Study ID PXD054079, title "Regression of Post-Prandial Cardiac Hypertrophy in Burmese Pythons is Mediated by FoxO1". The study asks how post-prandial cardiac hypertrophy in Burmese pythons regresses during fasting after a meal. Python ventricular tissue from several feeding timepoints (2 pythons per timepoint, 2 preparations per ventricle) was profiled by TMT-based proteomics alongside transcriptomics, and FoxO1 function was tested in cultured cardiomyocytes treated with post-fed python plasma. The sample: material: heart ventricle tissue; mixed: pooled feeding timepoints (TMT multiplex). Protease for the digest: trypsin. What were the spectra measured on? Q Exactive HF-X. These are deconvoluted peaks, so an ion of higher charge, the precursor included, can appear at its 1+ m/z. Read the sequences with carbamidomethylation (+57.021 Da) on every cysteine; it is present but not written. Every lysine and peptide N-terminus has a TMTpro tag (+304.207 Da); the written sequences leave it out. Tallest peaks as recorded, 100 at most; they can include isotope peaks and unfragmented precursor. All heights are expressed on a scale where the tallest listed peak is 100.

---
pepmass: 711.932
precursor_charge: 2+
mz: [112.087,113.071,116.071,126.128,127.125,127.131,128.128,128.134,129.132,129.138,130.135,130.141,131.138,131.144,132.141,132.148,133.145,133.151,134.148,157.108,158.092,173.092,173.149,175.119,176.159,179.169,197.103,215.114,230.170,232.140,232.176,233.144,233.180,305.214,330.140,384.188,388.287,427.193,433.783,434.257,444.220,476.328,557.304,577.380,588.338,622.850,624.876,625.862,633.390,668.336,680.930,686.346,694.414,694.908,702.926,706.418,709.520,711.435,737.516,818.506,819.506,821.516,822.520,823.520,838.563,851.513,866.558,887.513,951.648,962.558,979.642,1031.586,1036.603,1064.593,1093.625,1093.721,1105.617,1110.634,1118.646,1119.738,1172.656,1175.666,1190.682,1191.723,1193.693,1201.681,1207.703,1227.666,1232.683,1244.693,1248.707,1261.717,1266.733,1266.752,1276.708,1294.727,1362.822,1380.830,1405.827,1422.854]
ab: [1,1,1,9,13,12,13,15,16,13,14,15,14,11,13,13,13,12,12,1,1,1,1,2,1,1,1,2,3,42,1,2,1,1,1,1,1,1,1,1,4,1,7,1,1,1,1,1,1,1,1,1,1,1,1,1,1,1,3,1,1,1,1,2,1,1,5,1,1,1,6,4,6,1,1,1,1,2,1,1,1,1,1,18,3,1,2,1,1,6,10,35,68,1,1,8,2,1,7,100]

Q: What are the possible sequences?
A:
  KELPDGR: 0.99

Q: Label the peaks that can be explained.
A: Imm-R-NH3 112.09, reporter 126.13, reporter 127.13, reporter 127.13, reporter 128.13, reporter 128.13, reporter 129.13, reporter 129.14, reporter 130.14, reporter 130.14, reporter 131.14, reporter 131.14, reporter 132.14, reporter 132.15, reporter 133.15, reporter 133.15, reporter 134.15, y1-H2O 157.11, y1-NH3 158.09, y1 175.12, y2-NH3 215.11, y2 232.14, y2 M+1 233.14, tag ion 305.21, y3-NH3 330.14, y4-NH3 427.19, y4 444.22, y5 557.30, b6++ 624.88, y6-H2O 668.34, y6 686.35, precursor-H2O++ 702.93, a1 709.52, b1 737.52, a2 838.56, b2 866.56, a3 951.65, b3 979.64, b5 1191.72, precursor 1422.85

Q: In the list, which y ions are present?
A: y1, y2, y4, y5 and y6.

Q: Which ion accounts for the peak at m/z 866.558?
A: Ion b2 is the peak at m/z 866.558: the first 2 residues (KE), charge 1+.

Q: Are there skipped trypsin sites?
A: It contains 1, located after K1.

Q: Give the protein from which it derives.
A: Titin (TTN, A0A9F5I8Y1), residues 25017 to 25023.